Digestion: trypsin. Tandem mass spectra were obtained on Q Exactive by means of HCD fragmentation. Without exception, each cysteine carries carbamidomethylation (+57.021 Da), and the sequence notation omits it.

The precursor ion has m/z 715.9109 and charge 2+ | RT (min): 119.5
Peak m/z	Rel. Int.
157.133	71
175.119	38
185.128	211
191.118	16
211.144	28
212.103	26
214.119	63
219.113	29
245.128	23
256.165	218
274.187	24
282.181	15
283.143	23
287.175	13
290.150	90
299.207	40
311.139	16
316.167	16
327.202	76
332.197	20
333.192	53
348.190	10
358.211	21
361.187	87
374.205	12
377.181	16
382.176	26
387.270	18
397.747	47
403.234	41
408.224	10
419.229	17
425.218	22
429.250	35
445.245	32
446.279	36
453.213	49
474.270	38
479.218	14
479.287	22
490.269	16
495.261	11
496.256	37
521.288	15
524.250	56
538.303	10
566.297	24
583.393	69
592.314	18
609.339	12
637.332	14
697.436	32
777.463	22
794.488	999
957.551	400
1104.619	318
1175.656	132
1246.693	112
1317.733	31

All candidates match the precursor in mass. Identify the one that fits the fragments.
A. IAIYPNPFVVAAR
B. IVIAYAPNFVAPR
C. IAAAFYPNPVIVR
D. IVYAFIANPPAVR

Answer: C
How many b and y ions match? 4 for A, 2 for B, 17 for C and 3 for D.

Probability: 99%
Assigned peaks:
  794.488 y(7)
  957.551 y(8)
  1104.619 y(9)
  256.165 b(3)
  185.128 b(2)
  1175.656 y(10)
  1246.693 y(11)
  290.150 internal AAF
  361.187 internal AAAF
  327.202 b(4)
  157.133 a(2)
  583.393 y(5)
  214.119 internal AAA
  453.213 internal AAFY
  397.747 y(7)^2+
  299.207 a(4)
  175.119 y(1)
  474.270 b(5)
  446.279 a(5)
  697.436 y(6)
  1317.733 y(12)
  219.113 internal AF
  212.103 internal PN
  382.176 internal AFY
  274.187 y(2)
  283.143 internal FY-CO
  777.463 y(7)-NH3
  387.270 y(3)
  311.139 internal FY
  191.118 internal AF-CO
  637.332 b(6)
  609.339 a(6)
  408.224 internal PNPV